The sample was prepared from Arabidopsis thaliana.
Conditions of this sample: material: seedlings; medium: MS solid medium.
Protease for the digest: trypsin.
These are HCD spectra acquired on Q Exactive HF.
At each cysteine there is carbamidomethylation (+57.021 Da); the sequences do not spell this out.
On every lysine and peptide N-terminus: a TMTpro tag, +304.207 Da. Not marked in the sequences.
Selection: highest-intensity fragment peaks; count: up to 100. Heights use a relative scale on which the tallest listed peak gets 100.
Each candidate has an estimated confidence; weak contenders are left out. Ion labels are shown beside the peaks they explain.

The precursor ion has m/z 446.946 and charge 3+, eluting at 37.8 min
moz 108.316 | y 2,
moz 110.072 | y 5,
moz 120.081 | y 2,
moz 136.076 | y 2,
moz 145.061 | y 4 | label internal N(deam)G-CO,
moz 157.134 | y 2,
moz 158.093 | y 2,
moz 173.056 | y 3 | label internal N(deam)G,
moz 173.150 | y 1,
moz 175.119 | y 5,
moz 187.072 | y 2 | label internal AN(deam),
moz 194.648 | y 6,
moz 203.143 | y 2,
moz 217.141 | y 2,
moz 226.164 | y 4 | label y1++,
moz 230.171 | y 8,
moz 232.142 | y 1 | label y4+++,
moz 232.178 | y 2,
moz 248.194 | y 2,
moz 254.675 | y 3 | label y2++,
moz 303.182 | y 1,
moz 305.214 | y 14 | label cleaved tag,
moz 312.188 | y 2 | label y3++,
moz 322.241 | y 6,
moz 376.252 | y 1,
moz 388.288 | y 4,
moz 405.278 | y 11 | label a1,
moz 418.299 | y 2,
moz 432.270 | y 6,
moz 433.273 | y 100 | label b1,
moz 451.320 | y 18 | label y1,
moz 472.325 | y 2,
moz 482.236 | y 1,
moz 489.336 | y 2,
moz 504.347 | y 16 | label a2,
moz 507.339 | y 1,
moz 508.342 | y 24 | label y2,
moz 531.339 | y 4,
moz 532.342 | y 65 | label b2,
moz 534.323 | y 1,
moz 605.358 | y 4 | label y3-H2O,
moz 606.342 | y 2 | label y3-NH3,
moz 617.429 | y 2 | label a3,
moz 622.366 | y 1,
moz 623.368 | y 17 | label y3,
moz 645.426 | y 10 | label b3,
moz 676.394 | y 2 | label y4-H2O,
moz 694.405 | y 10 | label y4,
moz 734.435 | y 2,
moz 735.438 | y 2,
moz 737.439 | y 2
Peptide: QVLAN(deam)GK [99%]
Elemental formula: C47[13C]14H105N11[15N]4O17
Theoretical neutral mass: 1337.8164 Da
Bond coverage: 6 of 6
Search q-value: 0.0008
Neutral mass: 1337.816 Da